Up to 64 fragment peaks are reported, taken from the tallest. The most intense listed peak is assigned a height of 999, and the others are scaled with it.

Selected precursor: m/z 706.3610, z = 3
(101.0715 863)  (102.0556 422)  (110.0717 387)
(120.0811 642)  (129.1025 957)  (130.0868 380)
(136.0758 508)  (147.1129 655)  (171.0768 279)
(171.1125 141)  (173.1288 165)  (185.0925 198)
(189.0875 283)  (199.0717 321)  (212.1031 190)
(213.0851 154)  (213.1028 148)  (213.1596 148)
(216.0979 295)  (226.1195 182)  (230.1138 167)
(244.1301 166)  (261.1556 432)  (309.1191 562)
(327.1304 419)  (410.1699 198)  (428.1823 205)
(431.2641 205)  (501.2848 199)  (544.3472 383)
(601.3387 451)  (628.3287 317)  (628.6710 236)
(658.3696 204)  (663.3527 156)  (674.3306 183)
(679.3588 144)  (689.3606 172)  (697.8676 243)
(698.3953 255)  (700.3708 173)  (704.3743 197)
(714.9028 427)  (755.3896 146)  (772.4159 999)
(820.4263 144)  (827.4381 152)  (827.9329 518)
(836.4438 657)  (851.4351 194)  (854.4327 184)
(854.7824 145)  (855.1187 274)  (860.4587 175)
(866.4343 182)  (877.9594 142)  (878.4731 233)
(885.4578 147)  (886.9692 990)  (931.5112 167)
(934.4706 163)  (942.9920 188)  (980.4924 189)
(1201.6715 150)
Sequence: ESQTQDNITVRWDLGLNK
Reliability: high
Modified residues: none; Precursor mass error: +3.0 ppm; Explained intensity: 57%; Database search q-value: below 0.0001; Source protein: Regulator of nonsense transcripts 1 (Upf1, Q9EPU0); Location: 317-334; Organism: Mus musculus; Observed mass: 2116.061 Da
Interpreted peaks: 147.11 y1, 261.16 y2, 431.26 y4, 544.35 y5, 501.28 y8^2+, 1201.67 y10, 601.34 y10^2+, 714.90 y12^2+, 772.42 y13^2+, 836.44 y14^2+, 886.97 y15^2+, 129.10 y1-18, 130.09 y1-17, 244.13 y2-17, 827.44 y7-18, 827.93 y14-17^2+, 877.96 y15-18^2+, 199.07 b2-18, 327.13 b3-18, 428.18 b4-18, 102.06 a1, 189.09 a2, 171.11 internal LG, 212.10 internal QT-18, 216.10 internal SQ, 230.11 internal QT, 101.07 imm. Q

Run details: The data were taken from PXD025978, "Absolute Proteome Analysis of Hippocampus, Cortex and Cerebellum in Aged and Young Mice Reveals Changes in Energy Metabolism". The sample material stems from Mus musculus. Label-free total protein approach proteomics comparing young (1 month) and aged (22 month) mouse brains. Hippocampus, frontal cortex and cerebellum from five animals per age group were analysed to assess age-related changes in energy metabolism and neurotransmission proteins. Sample details: strain: C57BL/10J; extract: SDS lysate, MED FASP LysC and trypsin digest. Protein cleavage by trypsin. Mass spectrometer Q Exactive HF, fragmentation HCD.